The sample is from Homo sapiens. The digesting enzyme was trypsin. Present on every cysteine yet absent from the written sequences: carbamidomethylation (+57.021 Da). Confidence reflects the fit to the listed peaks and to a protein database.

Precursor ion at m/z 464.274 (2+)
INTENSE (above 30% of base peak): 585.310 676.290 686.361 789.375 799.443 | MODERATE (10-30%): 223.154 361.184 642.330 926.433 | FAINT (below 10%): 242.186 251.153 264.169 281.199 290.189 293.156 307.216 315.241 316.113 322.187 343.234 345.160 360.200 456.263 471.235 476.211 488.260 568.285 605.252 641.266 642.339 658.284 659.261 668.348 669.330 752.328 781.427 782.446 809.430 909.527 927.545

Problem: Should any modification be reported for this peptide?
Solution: No, none.

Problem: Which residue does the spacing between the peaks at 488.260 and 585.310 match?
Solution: The interval measures 97.050 and matches proline (P), residue mass 97.053.

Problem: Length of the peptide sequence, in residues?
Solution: 8 residues.

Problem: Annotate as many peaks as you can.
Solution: {"360.200": "y3", "488.260": "y4", "585.310": "y5", "293.156": "y5^2+", "686.361": "y6", "799.443": "y7", "242.186": "b2", "343.234": "b3", "471.235": "y4-17", "568.285": "y5-17", "668.348": "y6-18", "669.330": "y6-17", "781.427": "y7-18", "315.241": "a3"}

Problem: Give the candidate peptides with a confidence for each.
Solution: KLTPQGQR
Probability: 99%

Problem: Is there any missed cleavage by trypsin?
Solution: 1, namely after K1.

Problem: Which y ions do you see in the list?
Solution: y3, y4, y5, y6 and y7.

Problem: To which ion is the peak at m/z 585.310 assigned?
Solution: The peak at m/z 585.310 is the ion y5, which here means the last 5 residues (PQGQR), charge 1+.